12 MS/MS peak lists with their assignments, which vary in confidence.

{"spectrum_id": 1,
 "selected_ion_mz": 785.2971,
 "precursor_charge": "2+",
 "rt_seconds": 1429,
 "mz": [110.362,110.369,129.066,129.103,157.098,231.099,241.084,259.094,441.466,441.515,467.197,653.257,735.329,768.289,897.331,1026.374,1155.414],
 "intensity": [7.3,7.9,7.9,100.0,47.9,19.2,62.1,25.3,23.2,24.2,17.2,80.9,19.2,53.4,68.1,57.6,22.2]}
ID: GVEEEEEDGEM[Dioxidation]RE, fairly confident, 85%
Modifications: dioxidation on M11
Backbone bonds with an ion: 7 of 12
Peak identities:
129.10  a(2)
653.26  y(5)
897.33  y(7)
241.08  internal EE-H2O
1026.37  y(8)
768.29  y(6)
157.10  b(2)
259.09  internal EE
1155.41  y(9)
231.10  internal EE-CO
467.20  y(3)

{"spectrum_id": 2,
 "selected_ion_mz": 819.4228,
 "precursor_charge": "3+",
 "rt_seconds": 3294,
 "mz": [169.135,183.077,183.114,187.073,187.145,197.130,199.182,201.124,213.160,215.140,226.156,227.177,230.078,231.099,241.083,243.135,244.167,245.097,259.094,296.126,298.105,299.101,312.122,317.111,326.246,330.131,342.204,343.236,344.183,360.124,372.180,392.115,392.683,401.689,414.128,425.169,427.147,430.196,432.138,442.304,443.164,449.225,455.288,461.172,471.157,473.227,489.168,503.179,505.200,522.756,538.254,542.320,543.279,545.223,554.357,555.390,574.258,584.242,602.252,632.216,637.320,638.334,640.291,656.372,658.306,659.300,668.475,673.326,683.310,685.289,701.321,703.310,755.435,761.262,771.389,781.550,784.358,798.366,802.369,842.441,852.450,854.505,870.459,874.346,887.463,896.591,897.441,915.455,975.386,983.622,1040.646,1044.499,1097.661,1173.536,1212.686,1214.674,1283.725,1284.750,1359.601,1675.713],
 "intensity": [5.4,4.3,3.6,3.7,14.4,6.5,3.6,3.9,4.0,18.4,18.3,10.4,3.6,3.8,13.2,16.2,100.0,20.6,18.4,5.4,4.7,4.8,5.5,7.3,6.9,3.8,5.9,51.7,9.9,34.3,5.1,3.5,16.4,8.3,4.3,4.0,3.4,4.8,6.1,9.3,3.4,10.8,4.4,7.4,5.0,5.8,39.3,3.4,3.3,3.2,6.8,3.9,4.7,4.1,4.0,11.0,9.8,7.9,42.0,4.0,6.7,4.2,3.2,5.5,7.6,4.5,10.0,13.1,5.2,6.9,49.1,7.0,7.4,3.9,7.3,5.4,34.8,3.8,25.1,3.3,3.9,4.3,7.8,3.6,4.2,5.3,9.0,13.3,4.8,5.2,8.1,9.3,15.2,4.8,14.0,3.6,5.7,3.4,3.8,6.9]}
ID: PM[Oxidation]DELVTLEEADGGSDILLVVPK, fairly confident, 95%
Modifications: oxidation on M2
Backbone bonds with an ion: 20 of 22
Peak identities:
244.17  y(2)
343.24  y(3)
701.32  b(6)
602.25  b(5)
489.17  b(4)
784.36  b(7)-H2O
360.12  b(3)
802.37  b(7)
245.10  b(2)
215.14  internal TL
259.09  internal EE
226.16  y(2)-H2O
243.14  internal EL
1097.66  y(11)
187.15  internal TL-CO
1212.69  y(12)
915.46  b(8)
241.08  internal EE-H2O
673.33  a(6)
555.39  y(5)
227.18  internal IL
668.48  y(6)
344.18  internal TLE
574.26  a(5)
1044.50  b(9)
442.30  y(4)
897.44  b(8)-H2O
1040.65  y(10)
584.24  b(5)-H2O
461.17  a(4)
317.11  internal DGGS
326.25  internal LLV
1675.71  b(16)
538.25  b(5)-CH4SO
637.32  b(6)-CH4SO
197.13  internal VP
342.20  internal ELV
473.23  internal TLEE
1283.73  y(13)
312.12  internal EEA-H2O
169.14  internal VP-CO
296.13  b(3)-CH4SO
896.59  y(8)
983.62  y(9)
683.31  b(6)-H2O
372.18  internal LEE
471.16  b(4)-H2O
1173.54  b(10)
455.29  internal DILL
887.46  a(8)
425.17  b(4)-CH4SO
213.16  internal LV
201.12  internal VT
1359.60  b(12)
330.13  internal EEA
231.10  internal EE-CO
187.07  internal AD
183.11  internal VT-H2O
199.18  internal IL-CO
230.08  internal DGG
392.12  internal M[Oxidation]DE
505.20  internal M[Oxidation]DEL

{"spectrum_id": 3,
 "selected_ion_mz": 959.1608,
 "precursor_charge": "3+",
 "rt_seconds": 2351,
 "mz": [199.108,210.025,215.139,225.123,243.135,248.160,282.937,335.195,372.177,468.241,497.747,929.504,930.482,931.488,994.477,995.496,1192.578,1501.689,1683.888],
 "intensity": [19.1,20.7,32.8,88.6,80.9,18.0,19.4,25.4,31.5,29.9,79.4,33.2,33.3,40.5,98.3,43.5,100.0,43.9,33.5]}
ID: [Acetyl]-LSVGSVTSRPSTPTLGTPTPQTM[Oxidation]SVSTK, tentative, 40%
Peak identities:
1192.58  y(11)
994.48  y(9)
225.12  b(2)-H2O
243.14  b(2)
497.75  y(9) 2+
1683.89  b(17)
930.48  y(9)-CH4SO
929.50  b(9)
215.14  a(2)
468.24  b(5)-H2O
335.20  y(3)
199.11  internal TP
248.16  y(2)

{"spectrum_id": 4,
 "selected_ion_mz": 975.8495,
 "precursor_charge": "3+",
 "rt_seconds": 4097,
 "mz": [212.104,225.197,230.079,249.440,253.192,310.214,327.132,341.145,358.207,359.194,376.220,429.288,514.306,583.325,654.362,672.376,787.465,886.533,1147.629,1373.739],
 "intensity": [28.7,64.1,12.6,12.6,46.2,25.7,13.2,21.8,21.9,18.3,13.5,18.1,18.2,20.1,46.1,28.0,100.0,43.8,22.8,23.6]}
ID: [Delta:H(2)C(2)]-LLGFGSALLDNVDPNPENFVGAGIIQTK, tentative, 40%
Peak identities:
787.47  y(8)
225.20  a(2)
253.19  b(2)
654.36  b(7)-H2O
886.53  y(9)
212.10  internal PN
672.38  b(7)
310.21  b(3)
1373.74  y(13)
1147.63  y(11)
358.21  y(3)-H2O
341.15  internal NPE
583.33  b(6)-H2O
359.19  y(3)-NH3
514.31  b(5)
376.22  y(3)
327.13  internal DPN
230.08  internal DN

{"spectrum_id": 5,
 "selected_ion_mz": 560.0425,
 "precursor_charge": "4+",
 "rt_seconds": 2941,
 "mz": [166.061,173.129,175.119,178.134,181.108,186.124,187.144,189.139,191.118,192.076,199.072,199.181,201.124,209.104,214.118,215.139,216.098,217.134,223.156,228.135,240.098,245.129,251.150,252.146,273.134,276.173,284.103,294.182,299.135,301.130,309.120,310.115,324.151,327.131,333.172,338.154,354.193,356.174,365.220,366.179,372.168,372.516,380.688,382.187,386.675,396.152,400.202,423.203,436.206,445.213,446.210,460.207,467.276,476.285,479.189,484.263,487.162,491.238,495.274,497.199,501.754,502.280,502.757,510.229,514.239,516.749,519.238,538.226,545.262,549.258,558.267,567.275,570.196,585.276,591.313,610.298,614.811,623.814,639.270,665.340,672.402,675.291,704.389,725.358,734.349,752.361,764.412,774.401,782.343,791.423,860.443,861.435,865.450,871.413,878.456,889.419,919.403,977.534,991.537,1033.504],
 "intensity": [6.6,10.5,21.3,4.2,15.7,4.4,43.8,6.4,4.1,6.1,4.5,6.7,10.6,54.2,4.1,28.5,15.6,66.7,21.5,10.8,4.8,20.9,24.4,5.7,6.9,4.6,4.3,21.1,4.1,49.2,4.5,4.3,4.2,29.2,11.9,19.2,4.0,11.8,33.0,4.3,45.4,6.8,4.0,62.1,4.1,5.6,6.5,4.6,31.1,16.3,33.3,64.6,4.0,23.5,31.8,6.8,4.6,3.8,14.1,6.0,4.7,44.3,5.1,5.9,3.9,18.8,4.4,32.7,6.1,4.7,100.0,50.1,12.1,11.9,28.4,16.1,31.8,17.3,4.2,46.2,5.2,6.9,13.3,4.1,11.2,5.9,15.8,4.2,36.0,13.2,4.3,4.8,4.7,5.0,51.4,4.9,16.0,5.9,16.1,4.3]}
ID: [Delta:H(2)C(2)]-FAHIDGDHLTLLNVYHAFK, leaning, 80%
Peak identities:
558.27  b(10)-H2O 2+
217.13  a(2)
460.21  b(8) 2+
382.19  b(3)
209.10  internal AH
878.46  y(7)
567.28  b(10) 2+
301.13  internal YH
665.34  y(5)
372.17  internal YHA
502.28  y(4)
187.14  internal LT-CO
782.34  b(7)
365.22  y(3)
614.81  b(11)-H2O 2+
215.14  internal LT
251.15  internal HI
223.16  internal HI-CO
294.18  y(2)
245.13  b(2)
516.75  b(9) 2+
623.81  b(11) 2+
610.30  b(5)
991.54  y(8)
919.40  b(8)
764.41  y(6)
181.11  internal AH-CO
495.27  b(4)
333.17  y(5) 2+
356.17  internal HAF
228.14  internal LN
273.13  internal YH-CO
400.20  internal VYH
861.44  y(7)-NH3
423.20  internal HIDG
276.17  y(2)-H2O
186.12  internal NV-CO
519.24  internal YHAF
310.12  internal GDH
366.18  internal HID
214.12  internal NV
354.19  a(3)
467.28  a(4)
514.24  internal NVYH

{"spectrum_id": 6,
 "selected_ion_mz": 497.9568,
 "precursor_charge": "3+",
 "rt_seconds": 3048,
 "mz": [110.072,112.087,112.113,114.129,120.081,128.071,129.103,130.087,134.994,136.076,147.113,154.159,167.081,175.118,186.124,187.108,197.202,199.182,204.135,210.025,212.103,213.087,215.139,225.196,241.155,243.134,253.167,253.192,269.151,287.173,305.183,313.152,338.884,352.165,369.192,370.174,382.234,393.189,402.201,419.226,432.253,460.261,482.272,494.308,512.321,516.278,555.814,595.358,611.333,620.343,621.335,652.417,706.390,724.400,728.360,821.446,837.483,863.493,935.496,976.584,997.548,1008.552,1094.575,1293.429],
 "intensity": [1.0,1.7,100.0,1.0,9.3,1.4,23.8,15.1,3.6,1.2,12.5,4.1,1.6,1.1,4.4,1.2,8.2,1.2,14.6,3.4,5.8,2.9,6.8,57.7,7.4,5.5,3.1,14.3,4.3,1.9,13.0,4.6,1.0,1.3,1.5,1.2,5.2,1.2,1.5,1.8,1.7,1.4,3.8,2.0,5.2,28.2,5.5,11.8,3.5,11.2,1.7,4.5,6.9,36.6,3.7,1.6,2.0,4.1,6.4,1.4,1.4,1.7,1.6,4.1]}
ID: [Delta:H(2)C(2)]-ILELLRPDPNTGK, fairly confident, 85%
Modifications: an acetaldehyde adduct on the N-terminus
Backbone bonds with an ion: 9 of 12
Peak identities:
112.11  a(1)
225.20  a(2)
516.28  y(5)
129.10  y(1)-H2O
130.09  y(1)-NH3
204.14  y(2)
253.19  b(2)
305.18  y(3)
147.11  y(1)
620.34  y(11) 2+
215.14  internal LE-CO
212.10  internal PN
243.13  internal LE
555.81  y(10) 2+
382.23  b(3)
512.32  internal ELLR
313.15  internal PNT
186.12  y(2)-H2O
482.27  internal LRPD
728.36  y(7)
611.33  y(11)-H2O 2+
213.09  internal PD
287.17  y(3)-H2O
419.23  y(4)
112.09  imm R-NH3
369.19  internal RPD
402.20  y(4)-NH3
997.55  y(9)
976.58  b(8)
187.11  y(2)-NH3
370.17  internal PNTG

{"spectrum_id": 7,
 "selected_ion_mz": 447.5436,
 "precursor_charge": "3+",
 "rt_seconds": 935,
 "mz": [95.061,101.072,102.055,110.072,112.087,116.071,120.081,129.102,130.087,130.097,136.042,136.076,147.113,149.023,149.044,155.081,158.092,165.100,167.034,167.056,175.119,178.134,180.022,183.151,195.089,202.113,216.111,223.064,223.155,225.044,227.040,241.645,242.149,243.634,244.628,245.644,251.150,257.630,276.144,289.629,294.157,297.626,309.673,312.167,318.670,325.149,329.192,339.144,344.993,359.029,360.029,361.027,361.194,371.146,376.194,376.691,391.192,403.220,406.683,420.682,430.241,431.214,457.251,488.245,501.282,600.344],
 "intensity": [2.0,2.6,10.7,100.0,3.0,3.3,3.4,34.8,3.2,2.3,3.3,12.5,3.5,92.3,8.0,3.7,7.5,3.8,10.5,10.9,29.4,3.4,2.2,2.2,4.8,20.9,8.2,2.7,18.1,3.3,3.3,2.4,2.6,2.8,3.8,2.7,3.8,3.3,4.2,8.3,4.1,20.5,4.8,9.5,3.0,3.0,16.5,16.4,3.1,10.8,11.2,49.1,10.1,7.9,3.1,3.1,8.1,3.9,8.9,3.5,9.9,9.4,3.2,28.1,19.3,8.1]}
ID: HGVHM[Dioxidation]M[Oxidation]VATPGR, fairly confident, 90%
Modifications: dioxidation on M5 and oxidation on M6
Backbone bonds with an ion: 9 of 11
Peak identities:
110.07  imm H
175.12  y(1)
297.63  b(5) 2+
501.28  y(5)
329.19  y(3)
430.24  y(4)
312.17  y(3)-NH3
431.21  b(4)
216.11  b(4) 2+
600.34  y(6)
371.15  b(6) 2+
158.09  y(1)-NH3
195.09  b(2)
276.14  b(3)-H2O
294.16  b(3)
403.22  a(4)
165.10  y(3) 2+
420.68  b(7) 2+
112.09  imm R-NH3

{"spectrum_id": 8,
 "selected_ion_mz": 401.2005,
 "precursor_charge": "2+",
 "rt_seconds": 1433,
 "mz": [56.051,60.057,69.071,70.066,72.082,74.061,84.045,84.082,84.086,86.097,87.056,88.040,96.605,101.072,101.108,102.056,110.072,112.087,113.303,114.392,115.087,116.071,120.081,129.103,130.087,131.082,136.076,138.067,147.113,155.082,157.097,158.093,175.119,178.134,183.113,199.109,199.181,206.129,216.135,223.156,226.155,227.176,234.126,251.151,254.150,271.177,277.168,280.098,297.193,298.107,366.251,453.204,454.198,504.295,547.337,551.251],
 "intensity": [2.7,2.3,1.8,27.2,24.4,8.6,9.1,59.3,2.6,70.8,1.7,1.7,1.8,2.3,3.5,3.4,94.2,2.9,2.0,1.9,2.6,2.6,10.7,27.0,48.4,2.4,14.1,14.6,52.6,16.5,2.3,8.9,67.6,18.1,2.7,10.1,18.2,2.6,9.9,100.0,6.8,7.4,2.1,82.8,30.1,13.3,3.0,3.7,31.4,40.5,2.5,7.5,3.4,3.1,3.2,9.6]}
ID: HLPGVC[Trioxidation]K, fairly confident, 90%
Modifications: trioxidation on C6
Backbone bonds with an ion: 4 of 6
Peak identities:
223.16  a(2)
110.07  imm H
251.15  b(2)
86.10  imm L/I
84.08  imm K-NH3
147.11  y(1)
130.09  y(1)-NH3
298.11  y(2)
254.15  internal PGV
70.07  imm P
129.10  y(1)-H2O
72.08  imm V
155.08  internal PG
551.25  y(5)
280.10  y(2)-H2O
101.11  imm K
454.20  y(4)
504.30  b(5)
157.10  internal GV

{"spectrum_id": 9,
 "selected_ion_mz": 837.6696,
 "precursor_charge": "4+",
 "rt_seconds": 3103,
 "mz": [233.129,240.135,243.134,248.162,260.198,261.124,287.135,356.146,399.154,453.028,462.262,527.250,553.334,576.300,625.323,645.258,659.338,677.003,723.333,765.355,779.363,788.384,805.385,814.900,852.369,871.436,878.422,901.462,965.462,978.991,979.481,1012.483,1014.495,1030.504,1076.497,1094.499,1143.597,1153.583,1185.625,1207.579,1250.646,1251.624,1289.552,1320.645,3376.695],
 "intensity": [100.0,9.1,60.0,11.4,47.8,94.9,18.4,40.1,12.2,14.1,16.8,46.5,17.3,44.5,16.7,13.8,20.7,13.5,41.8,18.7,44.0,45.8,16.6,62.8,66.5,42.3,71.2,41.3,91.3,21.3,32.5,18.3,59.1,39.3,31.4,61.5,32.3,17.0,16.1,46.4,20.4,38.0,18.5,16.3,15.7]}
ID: IVKPN[Deamidated]GEKPDEFESGISQALLELEM[Oxidation]NSDLK, fairly confident, 85%
Modifications: deamidation on N5 and oxidation on M25
Backbone bonds with an ion: 13 of 29
Peak identities:
965.46  y(8)
852.37  y(7)
814.90  b(15) 2+
1094.50  y(9)
243.13  internal LE
1014.50  b(19) 2+
260.20  y(2)
527.25  internal PN[Deamidated]GEK
1207.58  y(10)
788.38  y(7)-CH4SO
576.30  y(5)
871.44  b(16) 2+
723.33  y(6)
901.46  y(8)-CH4SO
1030.50  y(9)-CH4SO
1143.60  y(10)-CH4SO
1076.50  y(9)-H2O
978.99  b(18) 2+
659.34  y(6)-CH4SO
287.14  internal SQA
553.33  b(5)
462.26  y(4)
399.15  internal PN[Deamidated]GE

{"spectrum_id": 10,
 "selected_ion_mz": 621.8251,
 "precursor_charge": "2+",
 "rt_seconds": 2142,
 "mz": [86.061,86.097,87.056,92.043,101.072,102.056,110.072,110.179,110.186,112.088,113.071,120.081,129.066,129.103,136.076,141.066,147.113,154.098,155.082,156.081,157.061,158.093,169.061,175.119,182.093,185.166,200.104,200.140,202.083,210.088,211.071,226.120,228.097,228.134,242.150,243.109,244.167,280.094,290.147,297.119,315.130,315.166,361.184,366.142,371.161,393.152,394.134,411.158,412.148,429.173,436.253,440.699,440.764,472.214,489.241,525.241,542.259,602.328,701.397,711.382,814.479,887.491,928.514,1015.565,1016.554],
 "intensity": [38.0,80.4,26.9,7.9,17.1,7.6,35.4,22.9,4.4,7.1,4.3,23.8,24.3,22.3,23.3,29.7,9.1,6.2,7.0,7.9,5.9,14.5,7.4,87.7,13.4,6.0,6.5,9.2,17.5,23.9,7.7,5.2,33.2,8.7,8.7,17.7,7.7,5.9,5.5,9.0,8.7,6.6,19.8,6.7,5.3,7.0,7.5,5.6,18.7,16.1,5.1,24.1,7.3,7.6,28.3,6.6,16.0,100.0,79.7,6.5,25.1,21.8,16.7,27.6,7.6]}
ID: [Acetyl]-ANSNLVLQADR, leaning, 80%
Peak identities:
602.33  y(5)
175.12  y(1)
86.10  imm L/I
701.40  y(6)
86.06  a(1)
228.10  b(2)
489.24  y(4)
1015.57  y(9)
87.06  imm N
814.48  y(7)
210.09  b(2)-H2O
361.18  y(3)
412.15  b(4)-NH3
202.08  internal NS
101.07  imm Q
928.51  y(8)
429.17  b(4)
542.26  b(5)
158.09  y(1)-NH3
200.14  internal NL-CO
297.12  b(3)-H2O
228.13  internal NL
315.13  b(3)
242.15  internal LQ
211.07  b(2)-NH3
472.21  y(4)-NH3
112.09  imm R-NH3
315.17  internal SNL
200.10  a(2)
411.16  b(4)-H2O
290.15  y(2)

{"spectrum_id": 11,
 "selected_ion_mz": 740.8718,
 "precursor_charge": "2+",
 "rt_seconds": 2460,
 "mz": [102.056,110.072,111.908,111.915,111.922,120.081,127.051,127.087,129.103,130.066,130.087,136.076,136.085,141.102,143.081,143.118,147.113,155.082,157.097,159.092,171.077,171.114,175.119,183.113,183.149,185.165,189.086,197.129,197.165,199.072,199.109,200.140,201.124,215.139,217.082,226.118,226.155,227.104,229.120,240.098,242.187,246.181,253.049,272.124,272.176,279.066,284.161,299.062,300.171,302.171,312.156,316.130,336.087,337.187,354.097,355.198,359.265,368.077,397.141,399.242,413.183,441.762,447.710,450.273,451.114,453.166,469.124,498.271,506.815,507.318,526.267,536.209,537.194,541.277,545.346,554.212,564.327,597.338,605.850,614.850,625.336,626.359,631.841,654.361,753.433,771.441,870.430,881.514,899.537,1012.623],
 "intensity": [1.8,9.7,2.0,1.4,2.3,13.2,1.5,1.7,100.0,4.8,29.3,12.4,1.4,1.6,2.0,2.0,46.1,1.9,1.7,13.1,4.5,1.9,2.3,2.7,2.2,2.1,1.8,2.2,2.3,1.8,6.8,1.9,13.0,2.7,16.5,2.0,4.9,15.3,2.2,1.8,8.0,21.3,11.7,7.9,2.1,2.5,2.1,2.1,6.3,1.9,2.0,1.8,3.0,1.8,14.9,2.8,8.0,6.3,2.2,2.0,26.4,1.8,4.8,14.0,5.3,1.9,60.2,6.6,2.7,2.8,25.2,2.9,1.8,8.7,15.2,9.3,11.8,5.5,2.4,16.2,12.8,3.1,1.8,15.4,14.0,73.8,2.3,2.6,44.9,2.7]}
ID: TC[Trioxidation]TDIKPEWLVK, fairly confident, 90%
Modifications: trioxidation on C2
Backbone bonds with an ion: 9 of 11
Peak identities:
129.10  y(1)-H2O
771.44  y(6)
469.12  b(4)
147.11  y(1)
899.54  y(7)
130.09  y(1)-NH3
413.18  internal PEW
526.27  internal PEWL
246.18  y(2)
217.08  internal TD
614.85  y(10) 2+
227.10  internal PE
545.35  y(4)
354.10  b(3)
753.43  y(6)-H2O
450.27  y(7) 2+
159.09  imm W
201.12  internal DI-CO
625.34  internal PEWLV
564.33  y(9) 2+
253.05  b(2)
541.28  internal KPEW
359.27  y(3)
242.19  internal IK
199.11  internal PE-CO
368.08  internal C[Trioxidation]TD
300.17  internal WL
451.11  b(4)-H2O
226.16  internal KP
336.09  b(3)-H2O
355.20  internal KPE
507.32  y(8) 2+ isotope
506.82  y(8) 2+
1012.62  y(8)
605.85  y(10)-H2O 2+
229.12  internal DI
272.18  internal WL-CO
399.24  internal WLV
189.09  internal TD-CO
102.06  imm E
316.13  internal EW
337.19  internal KPE-H2O
441.76  y(7)-NH3 2+
199.07  internal TD-H2O

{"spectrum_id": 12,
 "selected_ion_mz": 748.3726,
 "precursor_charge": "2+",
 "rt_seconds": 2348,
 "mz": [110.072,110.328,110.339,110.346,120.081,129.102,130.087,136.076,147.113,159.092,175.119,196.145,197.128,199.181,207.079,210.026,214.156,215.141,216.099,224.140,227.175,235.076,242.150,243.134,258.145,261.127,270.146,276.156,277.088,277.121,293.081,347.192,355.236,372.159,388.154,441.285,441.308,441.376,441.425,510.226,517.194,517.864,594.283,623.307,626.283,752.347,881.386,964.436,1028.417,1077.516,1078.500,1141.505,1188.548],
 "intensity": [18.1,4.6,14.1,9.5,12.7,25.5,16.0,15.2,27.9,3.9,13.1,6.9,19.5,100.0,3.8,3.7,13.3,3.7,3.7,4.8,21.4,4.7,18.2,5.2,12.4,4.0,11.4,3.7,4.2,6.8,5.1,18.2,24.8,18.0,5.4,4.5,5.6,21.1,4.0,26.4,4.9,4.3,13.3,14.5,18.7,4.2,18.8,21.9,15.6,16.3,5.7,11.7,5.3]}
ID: LIQLM[Oxidation]EEIM[Dioxidation]AEK, fairly confident, 90%
Modifications: oxidation on M5 and dioxidation on M9
Backbone bonds with an ion: 10 of 11
Peak identities:
199.18  a(2)
147.11  y(1)
510.23  y(4)
129.10  y(1)-H2O
355.24  b(3)
227.18  b(2)
881.39  y(7)
626.28  y(10)-H2O 2+
242.15  internal IQ
347.19  y(3)
1077.52  y(9)-CH4SO
130.09  y(1)-NH3
1028.42  y(8)
623.31  y(5)
214.16  internal IQ-CO
258.15  y(2)-H2O
1141.51  y(9)
277.12  internal IM[Dioxidation]
243.13  internal EI
235.08  internal M[Dioxidation]A
752.35  y(6)
261.13  internal LM[Oxidation]
207.08  internal M[Dioxidation]A-CO
215.14  internal EI-CO
276.16  y(2)

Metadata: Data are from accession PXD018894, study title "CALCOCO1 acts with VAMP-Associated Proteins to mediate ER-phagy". Material from Homo sapiens was analysed. Sample details: strain: Flp-In T-REx HEK293; material: cell lysate; genotype: stable expression of EGFP-CALCOCO1; treatment: bait: EGFP-CALCOCO1; extract: GFP immunoprecipitate. The digesting enzyme was trypsin. Recorded with HCD fragmentation (instrument: Q Exactive).